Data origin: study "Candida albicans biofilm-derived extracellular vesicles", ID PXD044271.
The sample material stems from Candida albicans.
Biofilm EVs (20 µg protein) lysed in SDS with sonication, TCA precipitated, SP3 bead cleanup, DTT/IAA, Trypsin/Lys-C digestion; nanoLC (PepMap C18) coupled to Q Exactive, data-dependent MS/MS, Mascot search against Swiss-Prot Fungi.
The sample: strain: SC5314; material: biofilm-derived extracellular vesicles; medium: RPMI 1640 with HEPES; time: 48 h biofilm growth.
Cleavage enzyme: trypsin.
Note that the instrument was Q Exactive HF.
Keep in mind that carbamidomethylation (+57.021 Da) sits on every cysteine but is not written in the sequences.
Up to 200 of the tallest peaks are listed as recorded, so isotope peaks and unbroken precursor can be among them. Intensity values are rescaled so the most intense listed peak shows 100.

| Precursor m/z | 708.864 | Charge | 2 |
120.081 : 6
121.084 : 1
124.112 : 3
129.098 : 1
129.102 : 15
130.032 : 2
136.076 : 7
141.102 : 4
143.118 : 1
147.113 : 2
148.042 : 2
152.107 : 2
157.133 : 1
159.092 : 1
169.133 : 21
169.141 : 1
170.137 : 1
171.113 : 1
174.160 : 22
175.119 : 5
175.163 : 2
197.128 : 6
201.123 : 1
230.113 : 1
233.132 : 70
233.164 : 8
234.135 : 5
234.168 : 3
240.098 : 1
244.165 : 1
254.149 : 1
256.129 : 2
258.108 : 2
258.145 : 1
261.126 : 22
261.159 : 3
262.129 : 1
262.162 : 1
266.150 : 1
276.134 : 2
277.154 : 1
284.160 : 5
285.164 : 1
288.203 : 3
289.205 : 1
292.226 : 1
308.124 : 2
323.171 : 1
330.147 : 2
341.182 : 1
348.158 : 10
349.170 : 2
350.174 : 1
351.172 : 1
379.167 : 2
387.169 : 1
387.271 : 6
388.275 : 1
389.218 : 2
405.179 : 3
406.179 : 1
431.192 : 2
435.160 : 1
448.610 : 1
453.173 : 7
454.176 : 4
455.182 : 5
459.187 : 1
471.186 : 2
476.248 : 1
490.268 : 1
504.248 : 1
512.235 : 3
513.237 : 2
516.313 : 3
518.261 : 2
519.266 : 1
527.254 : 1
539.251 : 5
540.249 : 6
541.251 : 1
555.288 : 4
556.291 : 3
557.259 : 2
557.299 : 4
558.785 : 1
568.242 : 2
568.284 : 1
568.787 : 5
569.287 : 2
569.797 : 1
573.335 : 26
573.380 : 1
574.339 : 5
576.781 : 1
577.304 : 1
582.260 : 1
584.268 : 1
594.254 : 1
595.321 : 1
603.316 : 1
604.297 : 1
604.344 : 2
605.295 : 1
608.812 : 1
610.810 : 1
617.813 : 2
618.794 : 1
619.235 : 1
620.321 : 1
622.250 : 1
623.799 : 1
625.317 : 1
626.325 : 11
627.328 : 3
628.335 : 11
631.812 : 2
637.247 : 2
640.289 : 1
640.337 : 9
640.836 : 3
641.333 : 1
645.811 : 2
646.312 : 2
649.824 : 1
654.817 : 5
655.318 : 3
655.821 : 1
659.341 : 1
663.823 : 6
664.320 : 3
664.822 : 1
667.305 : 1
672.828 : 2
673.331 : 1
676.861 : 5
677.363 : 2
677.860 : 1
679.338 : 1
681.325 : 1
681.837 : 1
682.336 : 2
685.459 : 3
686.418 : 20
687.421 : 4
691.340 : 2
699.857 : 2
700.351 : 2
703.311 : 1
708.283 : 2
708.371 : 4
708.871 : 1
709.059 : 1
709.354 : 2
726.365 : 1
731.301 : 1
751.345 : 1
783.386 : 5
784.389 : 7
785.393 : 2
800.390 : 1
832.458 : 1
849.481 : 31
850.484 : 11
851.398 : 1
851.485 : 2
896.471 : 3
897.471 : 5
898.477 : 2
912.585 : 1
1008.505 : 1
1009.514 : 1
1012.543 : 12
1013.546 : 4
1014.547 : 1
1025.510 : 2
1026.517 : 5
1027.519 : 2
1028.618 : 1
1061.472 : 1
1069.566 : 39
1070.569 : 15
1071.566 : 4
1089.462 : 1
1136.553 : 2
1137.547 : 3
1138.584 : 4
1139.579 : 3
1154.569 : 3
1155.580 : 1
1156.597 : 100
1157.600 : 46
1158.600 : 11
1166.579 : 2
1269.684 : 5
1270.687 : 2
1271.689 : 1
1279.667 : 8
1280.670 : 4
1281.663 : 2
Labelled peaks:
136.076 immonium Y
143.118 internal LG-CO
171.113 internal LG
175.119 y1
197.128 b2-CH4SO
201.123 internal IS
233.132 a2
234.135 a2 iso1
258.145 internal ISG
261.126 b2
262.129 b2 iso1
277.154 internal YL
284.160 b3-CH4SO
285.164 b3-CH4SO iso1
288.203 y2
289.205 y2 iso1
308.124 internal SGY
330.147 b3-H2O
341.182 b4-CH4SO
348.158 b3
387.169 b4-H2O
387.271 y3
388.275 y3 iso1
405.179 b4
406.179 b4 iso1
471.186 internal SGYY
504.248 b5-CH4SO
516.313 y4
540.249 a5
541.251 a5 iso1
568.242 b5
573.335 y5
574.339 y5 iso1
667.305 b6-CH4SO
676.861 p-CH4SO 2+
677.363 p-CH4SO 2+ iso1
677.860 p-CH4SO 2+ iso2
686.418 y6
687.421 y6 iso1
699.857 p-H2O 2+
703.311 a6
731.301 b6
832.458 y7-NH3
849.481 y7
850.484 y7 iso1
851.485 y7 iso2
1012.543 y8
1013.546 y8 iso1
1014.547 y8 iso2
1069.566 y9
1070.569 y9 iso1
1071.566 y9 iso2
1138.584 y10-H2O
1139.579 y10-H2O iso1
1156.597 y10
1157.600 y10 iso1
1158.600 y10 iso2
1269.684 y11
1270.687 y11 iso1
1271.689 y11 iso2
Top hit: M(ox)ISGYYLGEVLR (firm)
Modified residues: oxidation on M1; Share of listed intensity explained: 59%; Bonds covered: 11 of 11; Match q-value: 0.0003; From protein: Hexokinase-2 (HXK2, P83776); Residues: 303-314
Likely also present: LFQEIGTLYSDK (2+, m/z 707.37): y1 147.113, b2 261.159, y3 349.170, b3 389.218, y4 512.235, b4 518.261, y5 625.317, y6 726.365, y7 783.386, y8 896.471, y9 1025.510